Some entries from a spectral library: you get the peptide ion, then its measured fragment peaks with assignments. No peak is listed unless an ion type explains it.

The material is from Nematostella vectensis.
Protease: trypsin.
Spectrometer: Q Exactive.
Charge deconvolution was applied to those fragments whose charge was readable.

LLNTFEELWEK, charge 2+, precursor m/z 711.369
102.0552 51 imm E
120.0810 250 imm F
129.1024 132 y1-18
130.0866 80 y1-17
147.1128 162 y1
159.0917 122 imm W
188.1032 127 internal NT-28
198.0878 45 internal NT-18
199.1805 999 a2
200.1392 26 internal LN-28
215.1387 112 internal EL-28
216.0979 301 internal NT
221.1290 29 internal TF-28
225.1232 31 internal EL-18
227.1752 366 b2
228.1348 87 internal LN
243.1333 41 internal EL
249.1226 38 internal TF
258.1444 82 y2-18
276.1558 102 y2
311.1714 36 internal LNT-18
316.1275 73 internal WE
329.1821 123 internal LNT
341.2174 86 b3
345.1563 25 internal NTF-18
363.1671 24 internal NTF
406.1609 39 internal FEE
424.2542 33 b4-18
429.2144 23 internal ELW
442.2664 72 b4
462.2350 316 y3
492.2111 24 internal NTFE
519.2431 41 internal FEEL
575.3184 149 y4
702.3620 20 p-18^2
704.3634 150 y5
815.3939 35 y6-18
833.4024 269 y6
980.4705 352 y7
1081.5195 239 y8
1177.5513 250 y9-18
1195.5632 569 y9
1290.6243 50 y10-18
1308.6403 64 y10
Conf.: 99%

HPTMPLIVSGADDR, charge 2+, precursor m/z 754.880
104.0531 16 imm M
110.0715 418 imm H
129.0659 19 internal GA
171.1126 14 internal PT-28
175.1189 158 y1
181.0972 53 internal PT-18
183.1496 20 internal PL-28
185.1650 19 internal IV-28
199.1078 63 internal PT
211.1444 20 internal PL
213.1586 13 internal IV
233.0951 12 internal TM
235.1188 999 b2
290.1450 218 y2
312.1368 40 internal PTM-18
324.2274 21 internal PLI
330.1471 16 internal PTM
336.1660 14 b3
342.1840 13 internal MPL
405.1720 15 y3
449.1974 16 b4-18
521.7814 16 y10^2
620.2611 53 y6
719.3303 75 y7
832.4095 22 y8
1042.5526 342 y10
1173.5911 97 y11
1256.6248 278 y12-18
1274.6392 245 y12
1371.6934 183 y13
Conf.: 99%

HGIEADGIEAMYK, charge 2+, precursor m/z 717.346
102.0554 87 imm E
104.0531 154 imm M
110.0716 999 imm H
129.1023 447 y1-18
130.0861 192 y1-17
136.0756 426 imm Y
143.1176 146 internal GI-28
147.1129 310 y1
167.0929 86 a2
171.1124 43 internal GI
195.0876 730 b2
215.1383 187 internal IE-28
243.1334 235 internal IE
290.1605 221 b3-18
292.1651 38 y2-18
300.1526 35 internal GIE
308.1722 279 b3
310.1749 359 y2
397.1985 33 b8^2
437.2136 129 b4
441.2150 174 y3
461.7175 153 b9^2
497.2312 34 b10^2
512.2511 239 y4
605.2603 31 b6-18
623.2811 147 b6
641.2969 97 y5
680.3008 125 b7
793.3809 128 b8
811.3950 178 y7
922.4269 230 b9
926.4240 97 y8
975.4501 34 b10-18
993.4610 443 b10
997.4557 143 y9
1124.5085 170 b11
1239.5895 193 y11
1287.5436 33 b12
1296.6027 339 y12
Conf.: 90%

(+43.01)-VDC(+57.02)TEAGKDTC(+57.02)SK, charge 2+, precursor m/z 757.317
115.0868 323 a1
129.1025 209 y1-18
130.0863 108 y1-17
133.0431 211 imm C(cam)
143.0816 268 b1
147.1127 129 y1
234.1447 239 y2
248.0707 40 internal C(+57.02)S
258.1090 265 b2
276.0645 159 internal DC(+57.02)
377.1122 45 internal DC(+57.02)T
391.1291 34 internal C(+57.02)TE
394.1757 135 y3
418.1414 42 b3
495.2217 433 y4
498.2310 28 y9^2
506.1517 29 internal DC(+57.02)TE
548.7531 45 y10^2
610.2482 300 y5
619.7638 56 y11-18^2
677.2657 35 y12-18^2
738.3397 56 y6
795.3646 610 y7
848.3848 33 y8-18
866.4019 479 y8
977.4329 54 y9-18
978.4116 52 y9-17
995.4435 327 y9
1019.4141 47 b9
1078.4937 40 y10-18
1096.4889 347 y10
1256.5227 560 y11
1371.5490 732 y12
1513.6206 999 p
Conf.: 85%

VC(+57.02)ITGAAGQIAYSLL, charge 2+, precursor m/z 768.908
132.1021 76 y1
133.0430 183 imm C(cam)
136.0757 714 imm Y
173.1285 493 internal SL-28
185.1282 67 internal IA
186.0874 121 internal GQ
197.1288 95 internal IT-18
201.1233 437 internal SL
207.1128 77 internal AY-28
215.1388 52 internal IT
227.1748 60 y2-18
232.1110 76 a2
235.1079 73 internal AY
245.1857 369 y2
257.1245 106 internal AGQ
260.1064 633 b2
304.1292 292 internal AYS-18
322.1399 100 internal AYS
332.2178 69 y3
357.1581 60 internal C(+57.02)IT-18
370.2082 74 internal AGQI
373.1896 244 b3
375.1671 66 internal C(+57.02)IT
435.2248 59 internal IAYS
474.2370 137 b4
495.2794 67 y4
584.2895 42 b6-18
602.2955 185 b6
673.3315 310 b7
730.3536 147 b8
789.4494 168 y7-18
858.4146 999 b9
953.4787 28 b10-18
971.4966 731 b10
1024.5137 47 b11-18
1042.5349 410 b11
Conf.: 99%